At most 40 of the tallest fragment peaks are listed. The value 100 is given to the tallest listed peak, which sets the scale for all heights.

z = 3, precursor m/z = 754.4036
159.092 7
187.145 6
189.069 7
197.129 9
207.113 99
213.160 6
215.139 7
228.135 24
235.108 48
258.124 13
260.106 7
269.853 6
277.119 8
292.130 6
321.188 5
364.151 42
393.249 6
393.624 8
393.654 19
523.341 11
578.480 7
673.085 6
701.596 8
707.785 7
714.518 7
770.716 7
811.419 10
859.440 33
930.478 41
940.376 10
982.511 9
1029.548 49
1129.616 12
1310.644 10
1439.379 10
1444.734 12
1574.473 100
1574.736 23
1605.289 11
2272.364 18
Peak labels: 393.249 is y3+, 197.129 is y3++, 859.440 is y7+, 930.478 is y8+, 1029.548 is y9+, 235.108 is b2+, 364.151 is b3+, 207.113 is a2+, 187.145 is int IT-CO, 213.160 is int IV, 215.139 is int IT, 228.135 is int VQ, 277.119 is int FE
Proposed peptide: SFEIVQITSQVVAGTNH(cam)FVK
Estimated probability: 0.35

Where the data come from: Sample species: Schistosoma mansoni. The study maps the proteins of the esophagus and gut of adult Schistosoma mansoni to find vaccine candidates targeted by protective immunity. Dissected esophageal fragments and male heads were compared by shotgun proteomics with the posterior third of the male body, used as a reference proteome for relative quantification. Sample conditions: material: esophageal fragment; time: adult, 45 days after mouse infection. Peptides were produced with trypsin as the protease.